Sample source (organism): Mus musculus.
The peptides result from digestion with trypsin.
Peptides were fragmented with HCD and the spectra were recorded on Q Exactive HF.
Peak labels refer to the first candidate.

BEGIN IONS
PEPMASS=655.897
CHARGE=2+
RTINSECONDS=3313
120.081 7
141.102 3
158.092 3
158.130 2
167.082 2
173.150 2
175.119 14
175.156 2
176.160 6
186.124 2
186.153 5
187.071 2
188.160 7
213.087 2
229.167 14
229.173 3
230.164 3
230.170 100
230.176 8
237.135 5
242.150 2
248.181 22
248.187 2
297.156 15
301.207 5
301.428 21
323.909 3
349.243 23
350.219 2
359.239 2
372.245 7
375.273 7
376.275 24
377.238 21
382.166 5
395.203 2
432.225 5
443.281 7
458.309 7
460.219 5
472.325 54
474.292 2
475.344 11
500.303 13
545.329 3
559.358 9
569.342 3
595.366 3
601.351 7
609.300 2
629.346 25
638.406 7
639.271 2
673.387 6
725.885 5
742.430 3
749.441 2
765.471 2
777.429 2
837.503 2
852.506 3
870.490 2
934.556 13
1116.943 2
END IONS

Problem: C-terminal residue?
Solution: K = lysine.

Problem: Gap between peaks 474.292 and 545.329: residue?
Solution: The spacing comes out at 71.037. That corresponds to alanine (A), residue mass 71.037.

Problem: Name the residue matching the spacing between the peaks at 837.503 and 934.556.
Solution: It works out to 97.053, which fits proline (P) (residue mass 97.053).

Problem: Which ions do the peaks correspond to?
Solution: y1+ +K[TMT6plex] = 376.275 | y2+ +V = 475.344 | y3+ +Y = 638.406 | y5+ +AQ = 837.503 | y6+ +P = 934.556 | b1+ +[TMT6plex]-F = 377.238 | b2+ +P = 474.292 | b3+ +A = 545.329 | b4+ +Q = 673.387 | y4-NH3+ = 749.441 | a1+ = 349.243 | int. PAQ = 297.156 | int. PAQY = 460.219 | imm(F) = 120.081 | whole tag = 230.170

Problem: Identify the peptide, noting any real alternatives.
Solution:
1. [TMT6plex]-FPAQYVK[TMT6plex] (near certain, 99%)